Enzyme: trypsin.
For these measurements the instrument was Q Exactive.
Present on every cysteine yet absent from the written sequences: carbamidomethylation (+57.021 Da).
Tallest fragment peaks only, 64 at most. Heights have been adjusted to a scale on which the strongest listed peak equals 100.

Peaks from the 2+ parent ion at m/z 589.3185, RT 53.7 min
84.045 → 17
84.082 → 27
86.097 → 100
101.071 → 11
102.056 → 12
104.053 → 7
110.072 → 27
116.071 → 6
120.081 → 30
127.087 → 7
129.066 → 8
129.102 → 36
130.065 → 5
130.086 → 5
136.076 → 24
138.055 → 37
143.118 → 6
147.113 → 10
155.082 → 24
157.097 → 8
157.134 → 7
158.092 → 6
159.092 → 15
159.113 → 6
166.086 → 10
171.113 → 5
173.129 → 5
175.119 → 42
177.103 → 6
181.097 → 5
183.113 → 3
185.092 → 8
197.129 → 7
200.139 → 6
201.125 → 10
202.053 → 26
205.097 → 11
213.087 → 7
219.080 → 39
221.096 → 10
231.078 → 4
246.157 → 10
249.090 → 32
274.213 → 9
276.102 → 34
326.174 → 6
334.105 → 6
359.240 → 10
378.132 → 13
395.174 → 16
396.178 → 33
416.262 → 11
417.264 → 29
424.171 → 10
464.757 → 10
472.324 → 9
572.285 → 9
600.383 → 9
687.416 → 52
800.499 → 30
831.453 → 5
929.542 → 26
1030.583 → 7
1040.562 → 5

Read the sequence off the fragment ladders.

At charge 2+, a precursor m/z of 589.3185 gives a neutral mass of 1176.622 Da.

With water plus a proton (19.018) as the starting point, the y ladder from the C-terminus reads:
y1 175.119: +156.101 = R
y2 246.157: +71.038 = A
y3 359.240: +113.083 = L/I
y4 472.324: +113.084 = L/I
y5 600.383: +128.059 = Q
y6 687.416: +87.033 = S
y7 800.499: +113.083 = L/I
y8 929.542: +129.043 = E
y9 1030.583: +101.041 = T
Step from the final y ion to the whole peptide (MH+): 147.05 = M(+15.99)

b-ion ladder, read starting at the N-terminus, from a single proton (1.007):
b2 249.090: +248.083 = a mass that would fit M(+15.99) + T
b3 378.132: +129.042 = E

The spectrum matches M(ox)TEISQILAR, whose calculated mass is 1176.617 Da. Note that the steps do not separate L from I.

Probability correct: 0.99
Peak annotations: Imm-E-H2O at 84.045 | Imm-L/I at 86.097 | Imm-Q at 101.071 | Imm-E at 102.056 | Imm-M at 104.053 | y1-NH3 at 158.092 | y1 at 175.119 | b2-CH4SO at 185.092 | a2 at 221.096 | b2-H2O at 231.078 | y2 at 246.157 | b2 at 249.090 | y3 at 359.240 | b3 at 378.132 | y4 at 472.324 | y5 at 600.383 | y6 at 687.416 | y7 at 800.499 | y8 at 929.542 | y9 at 1030.583